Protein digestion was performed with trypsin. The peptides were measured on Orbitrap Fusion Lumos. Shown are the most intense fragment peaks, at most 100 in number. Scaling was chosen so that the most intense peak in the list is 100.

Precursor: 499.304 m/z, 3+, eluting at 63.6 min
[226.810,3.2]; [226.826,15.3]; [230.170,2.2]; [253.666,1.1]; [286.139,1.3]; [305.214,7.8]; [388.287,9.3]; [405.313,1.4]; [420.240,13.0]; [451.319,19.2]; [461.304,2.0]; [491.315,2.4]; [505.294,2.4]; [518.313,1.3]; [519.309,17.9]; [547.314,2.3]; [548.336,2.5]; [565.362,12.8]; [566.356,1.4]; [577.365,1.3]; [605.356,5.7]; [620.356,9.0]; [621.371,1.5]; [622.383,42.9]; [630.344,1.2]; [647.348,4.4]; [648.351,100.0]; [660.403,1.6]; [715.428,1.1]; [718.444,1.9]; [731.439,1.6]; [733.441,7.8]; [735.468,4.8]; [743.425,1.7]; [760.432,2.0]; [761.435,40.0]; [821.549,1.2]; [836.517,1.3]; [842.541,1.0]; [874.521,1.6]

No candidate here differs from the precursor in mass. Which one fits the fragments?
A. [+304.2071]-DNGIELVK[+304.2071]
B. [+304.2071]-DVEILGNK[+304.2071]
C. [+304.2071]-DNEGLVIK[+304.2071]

Choose B, [+304.2071]-DVEILGNK[+304.2071].

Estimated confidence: confident, 99%
Peak identities: {"305.214": "whole tag", "420.240": "b1", "451.319": "y1", "491.315": "a2", "519.309": "b2", "548.336": "y2-NH3", "565.362": "y2", "605.356": "y3-NH3", "620.356": "a3", "622.383": "y3", "630.344": "b3-H2O", "648.351": "b3", "718.444": "y4-NH3", "733.441": "a4", "735.468": "y4", "743.425": "b4-H2O", "761.435": "b4", "874.521": "b5"}